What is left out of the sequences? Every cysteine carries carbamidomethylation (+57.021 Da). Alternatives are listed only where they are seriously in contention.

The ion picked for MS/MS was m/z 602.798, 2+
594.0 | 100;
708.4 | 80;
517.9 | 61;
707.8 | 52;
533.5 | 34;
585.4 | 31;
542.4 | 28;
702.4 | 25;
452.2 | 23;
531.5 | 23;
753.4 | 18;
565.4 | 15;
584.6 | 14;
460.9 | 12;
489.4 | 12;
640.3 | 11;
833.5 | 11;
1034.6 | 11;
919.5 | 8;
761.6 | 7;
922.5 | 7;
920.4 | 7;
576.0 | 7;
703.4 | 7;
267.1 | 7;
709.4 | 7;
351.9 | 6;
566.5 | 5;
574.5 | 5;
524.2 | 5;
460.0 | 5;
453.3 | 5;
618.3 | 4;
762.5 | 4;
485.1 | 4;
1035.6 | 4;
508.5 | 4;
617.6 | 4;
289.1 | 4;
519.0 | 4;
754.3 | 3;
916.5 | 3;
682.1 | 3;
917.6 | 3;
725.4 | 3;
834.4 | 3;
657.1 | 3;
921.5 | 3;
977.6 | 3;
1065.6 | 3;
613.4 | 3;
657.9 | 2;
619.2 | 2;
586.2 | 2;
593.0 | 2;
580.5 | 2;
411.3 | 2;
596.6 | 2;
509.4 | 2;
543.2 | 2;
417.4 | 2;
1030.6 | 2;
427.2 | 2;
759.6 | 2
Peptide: GLGGSMHIYNR
Estimated probability: 0.99
Mods: none
Formula: C51H81N17O15S
Calculated mass: 1203.5819 Da
Intensity explained: 47%
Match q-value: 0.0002
Protein: Pyruvate dehydrogenase E1 component subunit alpha (CHLRE_07g337650v5, A0A2K3DKC3)
Protein positions: 148-158
Measured neutral mass: 1203.581 Da
Fragment annotation: [(267.1, "b(4)-H2O"), (289.1, "y(2)"), (452.2, "y(3)"), (453.3, "y(3) iso1"), (460.9, "y(7)++"), (489.4, "y(8)++"), (517.9, "y(9)++"), (565.4, "y(4)"), (566.5, "y(4) iso1"), (594.0, "precursor-H2O++"), (640.3, "b(7)"), (702.4, "y(5)"), (703.4, "y(5) iso1"), (725.4, "a(8)"), (753.4, "b(8)"), (754.3, "b(8) iso1"), (833.5, "y(6)"), (834.4, "y(6) iso1"), (916.5, "b(9)"), (977.6, "y(8)"), (1030.6, "b(10)"), (1034.6, "y(9)"), (1035.6, "y(9) iso1")]

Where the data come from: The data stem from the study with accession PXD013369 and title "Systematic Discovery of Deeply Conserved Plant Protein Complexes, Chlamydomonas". The material is from Chlamydomonas reinhardtii. Sample details: run type: fraction series; strain: UTEX 2337 (cell wall-less); material: whole cells; extract: nuclear extract (CelLytic PN kit); method: size exclusion fractionation (BioSep-SEC-s4000), Orbitrap Fusion; fraction: 27. Proteins were digested with trypsin. Fragment masses are of low resolution, good to about 0.5 m/z.